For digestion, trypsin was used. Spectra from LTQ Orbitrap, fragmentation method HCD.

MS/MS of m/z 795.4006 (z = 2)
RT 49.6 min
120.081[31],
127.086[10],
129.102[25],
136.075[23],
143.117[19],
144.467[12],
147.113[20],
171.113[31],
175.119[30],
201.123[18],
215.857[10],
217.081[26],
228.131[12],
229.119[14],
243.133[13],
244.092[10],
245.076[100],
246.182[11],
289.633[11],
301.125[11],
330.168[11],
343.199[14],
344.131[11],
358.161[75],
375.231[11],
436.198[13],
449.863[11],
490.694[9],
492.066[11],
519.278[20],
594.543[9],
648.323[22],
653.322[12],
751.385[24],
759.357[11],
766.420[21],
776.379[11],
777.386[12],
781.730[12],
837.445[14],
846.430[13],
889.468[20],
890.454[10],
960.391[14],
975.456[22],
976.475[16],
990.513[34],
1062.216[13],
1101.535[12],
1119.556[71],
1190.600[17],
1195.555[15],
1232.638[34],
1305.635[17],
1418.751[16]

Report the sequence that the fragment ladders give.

The precursor's neutral mass is 1588.787 Da, given m/z 795.4006 and charge 2+.

y ladder from the C-terminus, baseline water + proton = 19.018:
y1 147.113: +128.095 = K
y2 246.182: +99.069 = V
y ion 519.278: +273.096 = a gap that may be C(+57.02) + L/I, or S + W (this step gives no order)
y ion 648.323: +129.045 = E
y ion 776.379: +128.056 = Q
y ion 889.468: +113.089 = L/I
y ion 990.513: +101.045 = T
y ion 1119.556: +129.043 = E
y ion 1232.638: +113.082 = L/I
Beyond the last y ion, up to the whole peptide (MH+): 357.16 = a gap of unknown composition

b ladder (N-terminus first), start = proton (1.007):
b2 245.076: +244.069 = a gap that may be D + E, or M(+15.99) + P (this step gives no order)
b3 358.161: +113.085 = L/I

Sequence with mass gaps: [gap 244.069]LLETLQE[gap 273.096]VK. I and L are not distinguished.

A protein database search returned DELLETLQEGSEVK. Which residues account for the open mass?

- DE: calculated 244.070, observed 244.069
- GSE: calculated 273.096, observed 273.096
The whole peptide comes to 1588.783 Da, against 1588.787 measured.

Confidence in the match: confident
Peak annotations:
m/z 129.10: y1-H2O+
m/z 147.11: y1+
m/z 201.12: int(EV-CO)
m/z 217.08: a2+
m/z 229.12: int(EV)
m/z 243.13: int(EL)
m/z 245.08: b2+
m/z 246.18: y2+
m/z 330.17: a3+
m/z 343.20: int(TLQ)
m/z 358.16: b3+
m/z 519.28: y5+
m/z 648.32: y6+
m/z 759.36: y7-NH3+
m/z 776.38: y7+
m/z 889.47: y8+
m/z 990.51: y9+
m/z 1101.54: y10-H2O+
m/z 1119.56: y10+
m/z 1232.64: y11+